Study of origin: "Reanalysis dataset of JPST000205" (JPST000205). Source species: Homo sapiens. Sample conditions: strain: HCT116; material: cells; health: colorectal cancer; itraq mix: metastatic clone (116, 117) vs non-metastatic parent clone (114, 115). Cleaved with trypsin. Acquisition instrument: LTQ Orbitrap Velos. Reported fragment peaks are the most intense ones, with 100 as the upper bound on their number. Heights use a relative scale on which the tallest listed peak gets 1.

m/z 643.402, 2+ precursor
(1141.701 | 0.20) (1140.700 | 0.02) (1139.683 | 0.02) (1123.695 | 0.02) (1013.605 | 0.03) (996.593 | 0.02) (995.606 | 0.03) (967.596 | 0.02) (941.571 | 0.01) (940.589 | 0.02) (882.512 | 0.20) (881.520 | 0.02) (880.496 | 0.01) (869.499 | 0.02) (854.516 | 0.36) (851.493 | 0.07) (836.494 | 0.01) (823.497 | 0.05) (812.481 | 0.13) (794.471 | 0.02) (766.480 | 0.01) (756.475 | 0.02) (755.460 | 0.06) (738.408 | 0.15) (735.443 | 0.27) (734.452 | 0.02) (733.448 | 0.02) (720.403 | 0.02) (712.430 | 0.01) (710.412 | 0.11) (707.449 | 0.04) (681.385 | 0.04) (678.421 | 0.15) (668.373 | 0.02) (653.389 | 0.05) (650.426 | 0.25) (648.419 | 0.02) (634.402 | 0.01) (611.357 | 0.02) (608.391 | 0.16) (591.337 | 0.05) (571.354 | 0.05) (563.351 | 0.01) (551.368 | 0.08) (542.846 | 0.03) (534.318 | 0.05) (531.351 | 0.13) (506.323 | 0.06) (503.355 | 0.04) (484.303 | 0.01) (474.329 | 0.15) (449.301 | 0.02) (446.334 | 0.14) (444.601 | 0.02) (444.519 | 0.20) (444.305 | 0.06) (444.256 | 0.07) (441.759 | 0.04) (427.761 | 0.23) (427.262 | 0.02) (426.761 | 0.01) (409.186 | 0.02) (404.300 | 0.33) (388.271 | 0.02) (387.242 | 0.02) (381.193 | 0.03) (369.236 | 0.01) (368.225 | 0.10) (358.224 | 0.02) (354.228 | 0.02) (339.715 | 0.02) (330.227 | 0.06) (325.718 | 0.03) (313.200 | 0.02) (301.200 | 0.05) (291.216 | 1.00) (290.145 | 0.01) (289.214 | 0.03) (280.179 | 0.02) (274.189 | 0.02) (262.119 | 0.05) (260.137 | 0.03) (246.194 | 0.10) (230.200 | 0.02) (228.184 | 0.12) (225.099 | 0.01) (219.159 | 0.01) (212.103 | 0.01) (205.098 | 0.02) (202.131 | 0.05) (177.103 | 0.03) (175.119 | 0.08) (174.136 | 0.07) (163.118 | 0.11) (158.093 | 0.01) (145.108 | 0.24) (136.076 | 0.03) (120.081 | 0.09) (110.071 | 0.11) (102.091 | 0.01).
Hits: {"(+144.10)-GK(+144.10)GFGFIK(+144.10)": "secure, 99%"}
Modified residues: an iTRAQ 4-plex tag on the N-terminus, an iTRAQ 4-plex tag on K2 and an iTRAQ 4-plex tag on K8 | Chemical formula: C54[13C]9H100N13[15N]3O12 | Calculated mass: 1284.7920 Da | Share of listed intensity explained: 61% | Cleavages seen: 7 of 7 | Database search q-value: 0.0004 | Taxon: Homo sapiens
Fragment assignments: 291.22 -> y1 | 854.52 -> a6 | 404.30 -> y2 | 735.44 -> b5 | 650.43 -> a4 | 145.11 -> tag ion | 882.51 -> b6 | 608.39 -> y4 | 678.42 -> b4 | 474.33 -> b2 | 446.33 -> a2 | 531.35 -> b3 | 812.48 -> y6 | 368.23 -> b5^2 | 120.08 -> imm F | 551.37 -> y3 | 174.14 -> a1 | 755.46 -> y5 | 330.23 -> int(K(+144.10)G) | 534.32 -> int(K(+144.10)GFG) | 202.13 -> b1 | 262.12 -> int(GFG) | 441.76 -> b6^2 | 707.45 -> a5 | 503.36 -> a3 | 542.85 -> y7^2 | 177.10 -> int(GF-CO) | 274.19 -> y1-NH3 | 339.72 -> b4^2 | 205.10 -> int(GF) | 756.48 -> y5 M+1 | 409.19 -> int(GFGF) | 634.40 -> prec-H2O^2